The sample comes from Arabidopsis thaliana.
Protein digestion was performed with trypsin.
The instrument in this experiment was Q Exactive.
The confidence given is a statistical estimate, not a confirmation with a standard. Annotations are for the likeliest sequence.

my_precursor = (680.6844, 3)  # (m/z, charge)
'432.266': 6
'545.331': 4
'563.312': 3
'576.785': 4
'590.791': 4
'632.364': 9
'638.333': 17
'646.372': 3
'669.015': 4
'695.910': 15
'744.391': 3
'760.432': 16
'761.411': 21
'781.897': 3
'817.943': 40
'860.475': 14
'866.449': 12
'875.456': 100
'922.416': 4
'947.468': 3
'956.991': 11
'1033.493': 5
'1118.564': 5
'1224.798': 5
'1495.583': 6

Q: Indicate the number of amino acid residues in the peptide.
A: 17 residues long.

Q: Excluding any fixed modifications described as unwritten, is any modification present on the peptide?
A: Yes, the peptide is modified: formylation on the N-terminus.

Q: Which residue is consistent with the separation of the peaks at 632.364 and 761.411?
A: Observed difference: 129.047. Matching residue: glutamate (E). Residue mass: 129.043.

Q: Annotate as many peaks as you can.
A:
545.331	y5
632.364	y6
761.411	y7
860.475	y8
646.372	y11^2
695.910	y12^2
760.432	y13^2
817.943	y14^2
875.456	y15^2
956.991	y16^2
638.333	y16^3
1033.493	b8
590.791	b9^2
947.468	b16^2
866.449	y15-H2O^2

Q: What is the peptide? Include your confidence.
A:
  (+27.99)-VYDDEVRKFVESLGVEK, probable, 85%